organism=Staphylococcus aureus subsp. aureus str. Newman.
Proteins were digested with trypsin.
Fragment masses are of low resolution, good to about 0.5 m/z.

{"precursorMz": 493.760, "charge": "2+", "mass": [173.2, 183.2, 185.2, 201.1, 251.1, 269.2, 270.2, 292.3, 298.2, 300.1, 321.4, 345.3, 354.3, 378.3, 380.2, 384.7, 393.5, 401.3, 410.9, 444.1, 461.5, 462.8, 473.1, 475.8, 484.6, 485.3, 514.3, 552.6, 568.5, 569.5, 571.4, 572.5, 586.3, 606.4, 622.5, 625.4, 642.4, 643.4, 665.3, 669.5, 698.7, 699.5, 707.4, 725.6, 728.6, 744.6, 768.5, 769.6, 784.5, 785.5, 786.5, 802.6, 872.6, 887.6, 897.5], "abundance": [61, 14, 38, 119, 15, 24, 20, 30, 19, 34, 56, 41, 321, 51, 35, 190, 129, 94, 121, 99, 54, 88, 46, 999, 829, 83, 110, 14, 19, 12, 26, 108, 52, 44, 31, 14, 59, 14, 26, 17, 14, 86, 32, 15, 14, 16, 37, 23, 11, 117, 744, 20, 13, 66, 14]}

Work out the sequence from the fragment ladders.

The precursor m/z of 493.760 at charge 2+ translates to a neutral mass of 985.505 Da.

The y series goes from the C-terminus, and its starting value is water plus a proton (19.018):
y? 185.2: +166.2 = a gap of unknown composition
y? 300.1: +114.9 = D
y? 401.3: +101.2 = T
y? 514.3: +113.0 = L/I
y? 642.4: +128.1 = K/Q
y? 699.5: +57.1 = G
y? 786.5: +87.0 = S
y? 887.6: +101.1 = T
Last y ion to whole peptide (MH+): 98.9 = V

b ions read from the N-terminal end; the starting point is a proton (1.007):
b2 201.1: +200.1 = a gap, perhaps A + E, or L/I + S, or T + V
b4 345.3: +144.2 = a gap, perhaps G + S
b6 586.3: +241.0 = a gap, perhaps K/Q + L/I
From: last b ion; to: whole peptide (MH+ - H2O); difference: 382.2 = a gap of unknown composition

So far the sequence reads VTSG(K/Q)LTD[166.2], with masses in place of the unread parts. Each L may be isoleucine.

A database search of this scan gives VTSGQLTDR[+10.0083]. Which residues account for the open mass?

166.2: R[+10.0083], 166.109 by calculation
Peptide mass: 985.507 Da (calculated).

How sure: 99%
Fragment ions:
a2+	173.2
y1+	185.2
b2+	201.1
y2+	300.1
b4+	345.3
y7-H2O++	384.7
y3+	401.3
y8++	444.1
p-H2O++	484.6
y4+	514.3
b6+	586.3
y5+	642.4
y5+ M+1	643.4
y6+	699.5
y7-H2O+	768.5
y7-H2O+ M+1	769.6
b8-NH3+	785.5
y7+	786.5
y8+	887.6